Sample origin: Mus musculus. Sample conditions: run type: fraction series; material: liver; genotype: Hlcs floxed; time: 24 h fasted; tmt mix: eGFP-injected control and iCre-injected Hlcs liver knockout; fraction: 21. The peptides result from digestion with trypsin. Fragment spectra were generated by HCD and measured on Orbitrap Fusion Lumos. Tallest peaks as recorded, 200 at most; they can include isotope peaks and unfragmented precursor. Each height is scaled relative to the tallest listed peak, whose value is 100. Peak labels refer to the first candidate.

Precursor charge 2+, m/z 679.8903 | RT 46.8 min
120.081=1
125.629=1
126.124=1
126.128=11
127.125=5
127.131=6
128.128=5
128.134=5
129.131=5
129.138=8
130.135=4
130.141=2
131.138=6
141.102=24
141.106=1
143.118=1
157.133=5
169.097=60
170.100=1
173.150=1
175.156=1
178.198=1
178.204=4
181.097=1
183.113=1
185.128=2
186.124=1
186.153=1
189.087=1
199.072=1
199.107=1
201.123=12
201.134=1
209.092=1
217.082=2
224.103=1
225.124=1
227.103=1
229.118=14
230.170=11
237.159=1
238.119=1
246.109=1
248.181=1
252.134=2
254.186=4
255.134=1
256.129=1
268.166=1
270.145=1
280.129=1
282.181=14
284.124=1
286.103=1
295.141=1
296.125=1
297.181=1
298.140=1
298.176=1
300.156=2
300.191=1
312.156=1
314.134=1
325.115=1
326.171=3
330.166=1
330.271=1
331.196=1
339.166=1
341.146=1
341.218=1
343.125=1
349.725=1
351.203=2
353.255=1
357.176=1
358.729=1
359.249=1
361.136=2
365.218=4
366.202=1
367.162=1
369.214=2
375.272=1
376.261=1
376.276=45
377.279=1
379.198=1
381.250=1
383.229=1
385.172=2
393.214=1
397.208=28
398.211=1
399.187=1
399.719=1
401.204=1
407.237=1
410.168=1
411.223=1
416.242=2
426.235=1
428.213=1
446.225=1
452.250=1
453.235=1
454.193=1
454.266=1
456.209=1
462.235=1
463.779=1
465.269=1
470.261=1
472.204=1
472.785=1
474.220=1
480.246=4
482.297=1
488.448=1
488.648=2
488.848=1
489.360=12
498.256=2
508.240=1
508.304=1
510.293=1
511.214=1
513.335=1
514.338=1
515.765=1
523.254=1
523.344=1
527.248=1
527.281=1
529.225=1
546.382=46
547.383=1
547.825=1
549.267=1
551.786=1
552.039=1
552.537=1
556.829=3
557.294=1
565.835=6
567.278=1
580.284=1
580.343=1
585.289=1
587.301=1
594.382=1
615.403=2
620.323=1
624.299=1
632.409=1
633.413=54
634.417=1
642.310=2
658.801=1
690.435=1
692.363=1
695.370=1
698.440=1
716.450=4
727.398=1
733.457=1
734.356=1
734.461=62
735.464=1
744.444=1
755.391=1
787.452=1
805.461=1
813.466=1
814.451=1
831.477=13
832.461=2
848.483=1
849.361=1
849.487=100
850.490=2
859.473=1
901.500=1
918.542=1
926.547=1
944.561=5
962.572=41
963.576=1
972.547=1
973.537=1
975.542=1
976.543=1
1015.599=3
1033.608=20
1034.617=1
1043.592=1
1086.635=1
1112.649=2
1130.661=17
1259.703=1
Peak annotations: y1 +K(+229.16) = 376.276, y2 +I = 489.360, y3 +G = 546.382, y4 +S = 633.413, y5 +T = 734.461, y6 +D = 849.487, y7 +I = 962.572, y8 +A = 1033.608, y9 +P = 1130.661, y9²⁺ = 565.835, y10 +E = 1259.703, b2 +VE = 229.118, b3 +P = 326.171, b4 +A = 397.208, b5 +I = 510.293, y1-NH3 = 359.249, y4-H2O = 615.403, y5-H2O = 716.450, y5-H2O²⁺ = 358.729, y6-H2O = 831.477, y6-NH3 = 832.461, y6-H2O²⁺ = 416.242, y7-H2O = 944.561, y7-H2O²⁺ = 472.785, y8-H2O = 1015.599, y8-H2O²⁺ = 508.304, y9-H2O = 1112.649, y9-H2O²⁺ = 556.829, b4-H2O = 379.198, a2 = 201.123, a3 = 298.176, a4 = 369.214, a5 = 482.297, int(PA-CO) = 141.102, int(AI-CO) = 157.133, int(PA) = 169.097, int(AI) = 185.128, int(TS) = 189.087, int(DT-H2O) = 199.072, int(EP-CO) = 199.107, int(EP-H2O) = 209.092, int(DT) = 217.082, int(EP) = 227.103, int(TSG) = 246.109, int(EPA-H2O) = 280.129, int(PAI) = 282.181, int(EPA) = 298.140, int(AID) = 300.156, int(IDT-H2O) = 312.156, int(IDT) = 330.166, int(DTSG) = 361.136, int(AIDT) = 401.204, int(EPAI) = 411.223, int(PAIDT) = 498.256, int(PAIDTS) = 585.289, cleaved tag = 230.170, tag reporter = 126.124, tag reporter = 126.128, tag reporter = 127.125, tag reporter = 127.131, tag reporter = 128.128, tag reporter = 128.134, tag reporter = 129.131, tag reporter = 129.138, tag reporter = 130.135, tag reporter = 130.141, tag reporter = 131.138, int(PA) M+1 = 170.100, y1 M+1 = 377.279, b4 M+1 = 398.211, y3 M+1 = 547.383, y4 M+1 = 634.417, y5 M+1 = 735.464, y6 M+1 = 850.490, y7 M+1 = 963.576, y8 M+1 = 1034.617
Proposed peptide: VEPAIDTSGIK(+229.16)
Match confidence: near certain, 99%
Alternative assignments: -
PTMs: a TMT 6/10/11-plex tag on K11; Formula: C57[13C]4H104N13[15N]O20; Error: +0.3 ppm; Bond coverage: 10 of 10; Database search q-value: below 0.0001; Protein's organism: Mus musculus; Precursor neutral mass: 1357.766 Da; Order not shown by the fragments: none